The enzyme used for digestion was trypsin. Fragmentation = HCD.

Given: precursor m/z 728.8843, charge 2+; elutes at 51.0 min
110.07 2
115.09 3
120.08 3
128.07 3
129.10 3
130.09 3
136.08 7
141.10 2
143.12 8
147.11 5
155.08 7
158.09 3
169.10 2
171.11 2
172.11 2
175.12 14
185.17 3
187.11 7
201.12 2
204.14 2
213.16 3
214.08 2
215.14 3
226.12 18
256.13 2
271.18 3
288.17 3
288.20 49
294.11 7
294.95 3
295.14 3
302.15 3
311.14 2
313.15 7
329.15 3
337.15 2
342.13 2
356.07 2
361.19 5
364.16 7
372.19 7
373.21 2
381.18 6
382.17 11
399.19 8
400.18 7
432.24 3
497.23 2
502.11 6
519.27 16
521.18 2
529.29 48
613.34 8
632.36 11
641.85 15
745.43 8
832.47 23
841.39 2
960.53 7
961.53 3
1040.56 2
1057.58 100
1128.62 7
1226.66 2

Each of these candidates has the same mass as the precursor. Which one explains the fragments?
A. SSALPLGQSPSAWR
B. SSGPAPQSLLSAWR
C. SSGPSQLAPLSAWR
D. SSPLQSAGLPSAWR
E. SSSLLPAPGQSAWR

B, SSGPAPQSLLSAWR. The b and y ion matches total 5 for A, 16 for B, 9 for C, 5 for D and 5 for E.

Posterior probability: 99%
Annotated peaks:
141.10  internal PA-CO
155.08  internal GP
158.09  y1-NH3+
169.10  internal PA
175.12  y1+
201.12  internal SL
214.08  b3-H2O+
226.12  internal PQ
295.14  internal PQS-H2O
311.14  b4-H2O+
313.15  internal PQS
329.15  b4+
361.19  y2+
372.19  a5+
382.17  b5-H2O+
400.18  b5+
432.24  y3+
497.23  b6+
519.27  y4+
529.29  y9++
613.34  y11++
632.36  y5+
641.85  y12++
745.43  y6+
832.47  y7+
960.53  y8+
1040.56  y9-NH3+
1057.58  y9+
1128.62  y10+